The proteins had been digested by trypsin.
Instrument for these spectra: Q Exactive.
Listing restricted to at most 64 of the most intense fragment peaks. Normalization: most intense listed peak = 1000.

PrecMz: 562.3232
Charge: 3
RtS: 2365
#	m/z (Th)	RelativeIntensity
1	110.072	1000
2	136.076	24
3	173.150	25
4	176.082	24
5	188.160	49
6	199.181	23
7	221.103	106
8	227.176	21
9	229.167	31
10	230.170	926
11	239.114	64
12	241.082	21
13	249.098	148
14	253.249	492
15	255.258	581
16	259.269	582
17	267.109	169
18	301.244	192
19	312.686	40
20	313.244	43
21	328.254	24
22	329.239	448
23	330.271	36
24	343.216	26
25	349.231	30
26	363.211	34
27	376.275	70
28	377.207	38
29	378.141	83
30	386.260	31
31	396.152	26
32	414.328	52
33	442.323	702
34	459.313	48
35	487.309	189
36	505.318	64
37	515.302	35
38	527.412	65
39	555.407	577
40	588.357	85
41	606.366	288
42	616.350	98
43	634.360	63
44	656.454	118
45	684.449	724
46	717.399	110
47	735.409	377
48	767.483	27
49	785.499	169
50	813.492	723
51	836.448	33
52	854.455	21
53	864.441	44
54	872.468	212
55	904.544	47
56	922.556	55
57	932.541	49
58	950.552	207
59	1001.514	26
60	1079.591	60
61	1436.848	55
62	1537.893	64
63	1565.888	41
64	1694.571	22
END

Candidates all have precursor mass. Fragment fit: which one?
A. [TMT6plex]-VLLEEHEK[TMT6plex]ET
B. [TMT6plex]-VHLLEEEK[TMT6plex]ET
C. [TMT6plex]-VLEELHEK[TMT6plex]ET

Best fit: A

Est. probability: 0.99
Fragment ions: 606.37: y3, 735.41: y4, 872.47: y5, 1001.51: y6, 329.24: b1, 442.32: b2, 555.41: b3, 684.45: b4, 813.49: b5, 950.55: b6, 1079.59: b7, 1436.85: b8, 1565.89: b9, 588.36: y3-H2O, 717.40: y4-H2O, 854.46: y5-H2O, 932.54: b6-H2O, 301.24: a1, 414.33: a2, 527.41: a3, 656.45: a4, 785.50: a5, 922.56: a6, 1537.89: a9, 199.18: internal LL-CO, 227.18: internal LL, 239.11: internal EH-CO, 249.10: internal EH-H2O, 267.11: internal EH, 378.14: internal EEH-H2O, 396.15: internal EEH, 459.31: internal EK[TMT6plex]-CO, 487.31: internal EK[TMT6plex], 616.35: internal EK[TMT6plex]E, 110.07: immonium H, 230.17: cleaved tag